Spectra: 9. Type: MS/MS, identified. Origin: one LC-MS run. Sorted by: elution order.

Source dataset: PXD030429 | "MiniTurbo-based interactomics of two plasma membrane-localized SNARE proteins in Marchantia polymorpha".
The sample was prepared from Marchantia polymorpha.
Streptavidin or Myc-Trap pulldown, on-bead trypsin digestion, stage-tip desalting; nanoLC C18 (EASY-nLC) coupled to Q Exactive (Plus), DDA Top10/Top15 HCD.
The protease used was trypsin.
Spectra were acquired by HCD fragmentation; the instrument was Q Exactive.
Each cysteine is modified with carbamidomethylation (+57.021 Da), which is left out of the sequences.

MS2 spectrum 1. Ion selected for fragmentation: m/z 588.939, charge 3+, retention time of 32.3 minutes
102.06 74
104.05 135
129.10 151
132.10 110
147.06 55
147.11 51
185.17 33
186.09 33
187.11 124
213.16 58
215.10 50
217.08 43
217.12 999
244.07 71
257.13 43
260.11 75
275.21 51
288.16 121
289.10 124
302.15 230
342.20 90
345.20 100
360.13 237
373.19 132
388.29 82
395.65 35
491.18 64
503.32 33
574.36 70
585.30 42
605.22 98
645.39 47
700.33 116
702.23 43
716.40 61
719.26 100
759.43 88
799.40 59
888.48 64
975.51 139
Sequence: [Carbamyl]-MNAMNNASENAADLKK [85%]
PTMs: carbamylation on the N-terminus
Calculated mass: 1763.7931 Da
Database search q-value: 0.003
Precursor neutral mass: 1763.795 Da
Order not fixed by the main ion series: M1-N2
Matched peaks: 102.06 imm(E) | 104.05 imm(M) | 129.10 y1-H2O | 147.06 a1 | 147.11 y1 | 275.21 y2 | 289.10 b2 | 360.13 b3 | 388.29 y3 | 491.18 b4 | 503.32 y4 | 574.36 y5 | 605.22 b5 | 645.39 y6 | 702.23 b6-NH3 | 719.26 b6 | 759.43 y7 | 888.48 y8 | 975.51 y9

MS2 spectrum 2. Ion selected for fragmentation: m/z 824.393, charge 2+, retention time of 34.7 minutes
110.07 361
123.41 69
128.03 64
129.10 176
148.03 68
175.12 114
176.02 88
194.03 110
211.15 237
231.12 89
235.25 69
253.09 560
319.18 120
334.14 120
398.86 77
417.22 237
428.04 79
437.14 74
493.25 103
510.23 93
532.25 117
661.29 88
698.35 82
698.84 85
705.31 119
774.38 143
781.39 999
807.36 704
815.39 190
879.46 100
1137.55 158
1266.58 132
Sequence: HDKESYILEDGANR with an M+1 precursor [99%]
PTMs: none
Calculated mass: 1645.7696 Da
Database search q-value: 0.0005
Precursor neutral mass: 1646.771 Da (M+1 peak)
Order not fixed by the main ion series: H1-D2, S5-I7, G11-N13
Matched peaks: 110.07 imm(H) | 175.12 y1 | 253.09 b2 | 417.22 y4 | 510.23 b4 | 532.25 y5 | 661.29 y6 | 774.38 y7 | 815.39 precursor-NH3++ | 1137.55 y10 | 1266.58 y11

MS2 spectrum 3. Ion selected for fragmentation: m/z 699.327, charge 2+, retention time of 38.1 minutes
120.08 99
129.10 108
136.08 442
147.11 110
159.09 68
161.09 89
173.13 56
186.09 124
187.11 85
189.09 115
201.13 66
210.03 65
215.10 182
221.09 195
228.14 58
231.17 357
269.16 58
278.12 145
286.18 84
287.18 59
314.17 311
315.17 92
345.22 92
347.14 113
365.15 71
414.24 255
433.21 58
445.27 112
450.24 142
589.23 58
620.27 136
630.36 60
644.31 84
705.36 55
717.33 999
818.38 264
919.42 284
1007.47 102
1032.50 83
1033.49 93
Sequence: YGGSLTTPPCSEK with an M+1 precursor [99%]
PTMs: only the fixed ones
Calculated mass: 1395.6340 Da
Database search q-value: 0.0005
Protein match: Carbonic anhydrase (AXG93_2891s1230, A0A176WM23)
Species: Marchantia polymorpha
Precursor neutral mass: 1396.639 Da (M+1 peak)
Order not fixed by the main ion series: Y1-G2, P9-E12
Matched peaks: 129.10 y1-H2O | 136.08 imm(Y) | 147.11 y1 | 173.13 int. SL-CO | 201.13 int. SL | 221.09 b2 | 278.12 b3 | 315.17 int. GGSL | 347.14 b4-H2O | 365.15 b4 | 620.27 y5 | 717.33 y6 | 818.38 y7 | 919.42 y8

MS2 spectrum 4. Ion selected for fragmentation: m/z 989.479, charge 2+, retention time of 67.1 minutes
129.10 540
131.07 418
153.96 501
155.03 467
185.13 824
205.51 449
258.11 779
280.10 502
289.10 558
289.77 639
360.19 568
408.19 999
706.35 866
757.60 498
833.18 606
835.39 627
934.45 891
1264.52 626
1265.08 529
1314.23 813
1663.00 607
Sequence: ALEQCQEALVEANINM[Oxidation]K with an M+1 precursor [90%]
PTMs: oxidation on M16
Calculated mass: 1975.9343 Da
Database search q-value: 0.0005
Protein match: Kinesin motor domain-containing protein (AXG93_4413s1040, A0A176W369)
Species: Marchantia polymorpha
Precursor neutral mass: 1976.943 Da (M+1 peak)
Order not fixed by the main ion series: A1-L2, E3-L9, A12-I14, N15-K17
Matched peaks: 129.10 y1-H2O | 185.13 b2 | 408.19 y3 | 706.35 y6 | 835.39 y7 | 934.45 y8

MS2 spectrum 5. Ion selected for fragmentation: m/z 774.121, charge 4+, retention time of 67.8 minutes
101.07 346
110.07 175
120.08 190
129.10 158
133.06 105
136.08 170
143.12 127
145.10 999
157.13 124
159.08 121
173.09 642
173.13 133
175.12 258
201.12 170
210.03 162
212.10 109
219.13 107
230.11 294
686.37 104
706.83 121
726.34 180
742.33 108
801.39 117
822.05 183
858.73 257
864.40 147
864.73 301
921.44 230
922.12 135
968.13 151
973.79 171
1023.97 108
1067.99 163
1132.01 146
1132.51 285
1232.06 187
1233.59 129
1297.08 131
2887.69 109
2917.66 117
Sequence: TAGTGIQTVESGHQDVVHDVQMDYYGKR with an M+2 precursor [85%]
PTMs: none
Calculated mass: 3090.4465 Da
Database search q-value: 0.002
Precursor neutral mass: 3092.455 Da (M+2 peak)
Order not fixed by the main ion series: T1-A2, T4-I6, T8-V9, E10-S11, G12-M22, Y24-K27
Matched peaks: 101.07 imm(Q) | 110.07 imm(H) | 136.08 imm(Y) | 145.10 a2 | 173.09 b2 | 173.13 int. TV-CO | 175.12 y1 | 201.12 int. TV | 212.10 b3-H2O | 230.11 b3 | 686.37 y5 | 801.39 y6 | 864.40 y22+++ | 864.73 y22+++ iso1 | 973.79 y26+++ | 1023.97 y17++ | 1132.01 y19++ | 1132.51 y19++ iso1 | 1232.06 y21++

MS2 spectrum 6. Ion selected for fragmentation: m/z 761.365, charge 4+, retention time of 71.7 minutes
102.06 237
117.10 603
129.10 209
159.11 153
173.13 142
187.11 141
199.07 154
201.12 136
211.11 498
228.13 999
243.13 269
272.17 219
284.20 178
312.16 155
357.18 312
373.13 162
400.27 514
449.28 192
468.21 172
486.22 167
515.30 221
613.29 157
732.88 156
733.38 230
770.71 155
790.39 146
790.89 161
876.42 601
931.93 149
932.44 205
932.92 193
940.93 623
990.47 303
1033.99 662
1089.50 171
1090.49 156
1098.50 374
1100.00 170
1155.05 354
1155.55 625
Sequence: VQESSSILESVEGDDGEKTSSFNVDKPR with an M+3 precursor [90%]
PTMs: none
Calculated mass: 3038.4316 Da
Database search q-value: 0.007
Precursor neutral mass: 3041.431 Da (M+3 peak)
Order not fixed by the main ion series: V1-Q2, S4-I7, G13-D14, G16-V24, P27-R28
Matched peaks: 102.06 imm(E) | 159.11 int. SV-CO | 173.13 int. SI-CO | 187.11 int. SV | 201.12 int. SI | 211.11 b2-NH3 | 228.13 b2 | 243.13 int. LE | 272.17 y2 | 357.18 b3 | 400.27 y3 | 515.30 y4 | 732.88 y13++ | 733.38 y13++ iso1 | 790.39 y14++ | 790.89 y14++ iso1 | 876.42 y16++ | 931.93 y17-H2O++ | 940.93 y17++ | 990.47 y18++ | 1033.99 y19++ | 1089.50 y20-H2O++ | 1098.50 y20++ | 1155.05 y21++ | 1155.55 y21++ iso1

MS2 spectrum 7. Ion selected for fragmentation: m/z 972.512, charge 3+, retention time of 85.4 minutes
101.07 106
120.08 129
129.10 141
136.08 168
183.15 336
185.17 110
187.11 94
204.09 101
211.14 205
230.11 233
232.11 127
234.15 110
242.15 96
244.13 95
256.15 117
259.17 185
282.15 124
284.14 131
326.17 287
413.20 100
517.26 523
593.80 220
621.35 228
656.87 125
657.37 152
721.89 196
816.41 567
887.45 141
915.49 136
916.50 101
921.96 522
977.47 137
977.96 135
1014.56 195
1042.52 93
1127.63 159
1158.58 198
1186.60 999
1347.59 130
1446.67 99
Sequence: CVSIKDLVVLGGAESSLPTTAPTTPGESK with an M+1 precursor [90%]
PTMs: only the fixed ones
Calculated mass: 2913.5005 Da
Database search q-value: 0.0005
Precursor neutral mass: 2914.514 Da (M+1 peak)
Order not fixed by the main ion series: C1-L7, L10-G12, E14-L17, P18-T20, A21-T24, P25-E27, S28-K29
Matched peaks: 129.10 y1-H2O | 183.15 int. LP-CO | 187.11 int. VS | 211.14 int. LP | 232.11 a2 | 234.15 y2 | 244.13 int. KD | 517.26 y5 | 593.80 y12++ | 621.35 b12++ | 656.87 b13++ | 657.37 b13++ iso1 | 816.41 b7 | 887.45 y9 | 915.49 b8 | 1014.56 b9 | 1186.60 y12

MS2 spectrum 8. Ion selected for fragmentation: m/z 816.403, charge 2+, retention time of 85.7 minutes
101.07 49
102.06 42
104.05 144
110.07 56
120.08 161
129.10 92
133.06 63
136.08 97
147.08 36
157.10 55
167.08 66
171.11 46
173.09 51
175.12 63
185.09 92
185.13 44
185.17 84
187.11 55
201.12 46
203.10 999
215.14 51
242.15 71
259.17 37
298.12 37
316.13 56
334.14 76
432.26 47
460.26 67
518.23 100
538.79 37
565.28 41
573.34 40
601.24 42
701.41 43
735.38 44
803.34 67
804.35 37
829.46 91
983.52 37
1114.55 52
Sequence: ALAGFIQQPGMPSMPS [99%]
PTMs: none
Calculated mass: 1630.7847 Da
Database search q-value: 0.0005
Precursor neutral mass: 1630.791 Da
Order not fixed by the main ion series: A1-L2, A3-F5, P9-G10, P12-S13, P15-S16
Matched peaks: 101.07 imm(Q) | 104.05 imm(M) | 120.08 imm(F) | 185.09 y2-H2O | 185.13 b2 | 203.10 y2 | 242.15 int. IQ | 316.13 y3-H2O | 334.14 y3 | 432.26 a5 | 460.26 b5 | 518.23 y5 | 573.34 b6 | 601.24 int. PGMPSM | 701.41 b7 | 803.34 y8 | 829.46 b8 | 983.52 b10 | 1114.55 b11

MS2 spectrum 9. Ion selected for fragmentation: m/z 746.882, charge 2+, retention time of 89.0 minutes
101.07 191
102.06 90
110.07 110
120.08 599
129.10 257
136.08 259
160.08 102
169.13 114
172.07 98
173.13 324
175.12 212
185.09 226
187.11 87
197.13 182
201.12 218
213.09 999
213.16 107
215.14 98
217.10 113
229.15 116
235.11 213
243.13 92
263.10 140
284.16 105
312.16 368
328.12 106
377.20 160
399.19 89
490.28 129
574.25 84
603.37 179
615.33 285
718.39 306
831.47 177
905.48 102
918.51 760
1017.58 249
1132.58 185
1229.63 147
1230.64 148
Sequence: FDPDVSLDIIAMR with an M+1 precursor [99%]
PTMs: none
Calculated mass: 1490.7439 Da
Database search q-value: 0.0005
Protein match: AAA+ ATPase domain-containing protein (AXG93_2090s1200, A0A176W9Q2)
Species: Marchantia polymorpha
Precursor neutral mass: 1491.749 Da (M+1 peak)
Order not fixed by the main ion series: F1-D2, P3-D4, A11-M12
Matched peaks: 120.08 imm(F) | 173.13 int. SL-CO | 175.12 y1 | 185.09 int. DP-CO | 187.11 int. VS | 201.12 int. SL | 213.09 int. DP | 235.11 a2 | 263.10 b2 | 312.16 int. PDV | 328.12 int. DPD | 377.20 y3 | 399.19 int. PDVS | 490.28 y4 | 574.25 b5 | 603.37 y5 | 615.33 y11++ | 718.39 y6 | 831.47 y7 | 918.51 y8 | 1017.58 y9